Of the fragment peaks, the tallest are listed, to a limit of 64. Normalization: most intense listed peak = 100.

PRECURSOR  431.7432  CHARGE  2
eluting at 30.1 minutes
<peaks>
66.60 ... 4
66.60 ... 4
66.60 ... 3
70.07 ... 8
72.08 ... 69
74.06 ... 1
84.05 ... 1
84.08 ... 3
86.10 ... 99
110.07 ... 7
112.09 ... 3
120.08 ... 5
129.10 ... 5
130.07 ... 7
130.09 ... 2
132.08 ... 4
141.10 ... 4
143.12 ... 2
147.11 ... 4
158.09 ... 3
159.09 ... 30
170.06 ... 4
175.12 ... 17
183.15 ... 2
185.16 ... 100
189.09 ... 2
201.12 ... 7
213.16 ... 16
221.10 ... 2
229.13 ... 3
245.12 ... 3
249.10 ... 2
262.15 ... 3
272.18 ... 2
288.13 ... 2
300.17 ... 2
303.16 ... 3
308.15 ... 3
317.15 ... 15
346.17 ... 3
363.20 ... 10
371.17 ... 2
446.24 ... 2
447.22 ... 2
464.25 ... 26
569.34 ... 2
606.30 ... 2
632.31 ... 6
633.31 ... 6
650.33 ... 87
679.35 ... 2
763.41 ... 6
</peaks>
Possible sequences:
- VIWTTSR [firm, 99%]
Mods: none
Elemental formula: C39H63N11O11
Precursor mass error: +1.2 ppm
Cleavages seen: 6 of 6
Taxon: Myxococcus xanthus
Neutral mass: 861.472 Da
Order not fixed by the main ion series: none
Fragment matches: 72.08: V immonium | 74.06: T immonium | 86.10: L/I immonium | 112.09: R-NH3 immonium | 158.09: y1-NH3 | 159.09: W immonium | 175.12: y1 | 185.16: a2 | 189.09: internal-TS | 213.16: b2 | 245.12: y2-NH3 | 262.15: y2 | 272.18: internal-IW-CO | 288.13: internal-WT | 300.17: internal-IW | 317.15: y5-NH3++ | 346.17: y3-NH3 | 363.20: y3 | 446.24: y4-H2O | 447.22: y4-NH3 | 464.25: y4 | 632.31: y5-H2O | 650.33: y5 | 763.41: y6

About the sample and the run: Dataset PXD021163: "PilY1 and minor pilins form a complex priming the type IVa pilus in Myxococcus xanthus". Sample from Myxococcus xanthus DK 1622. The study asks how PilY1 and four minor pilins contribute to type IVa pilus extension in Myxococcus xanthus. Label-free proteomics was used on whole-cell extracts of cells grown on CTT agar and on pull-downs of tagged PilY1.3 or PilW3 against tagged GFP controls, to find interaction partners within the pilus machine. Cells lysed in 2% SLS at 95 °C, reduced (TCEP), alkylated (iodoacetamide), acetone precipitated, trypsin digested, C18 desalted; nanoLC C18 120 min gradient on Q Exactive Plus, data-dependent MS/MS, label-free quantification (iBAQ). Conditions of this sample: strain: DK1622 derivative. The protease here was trypsin.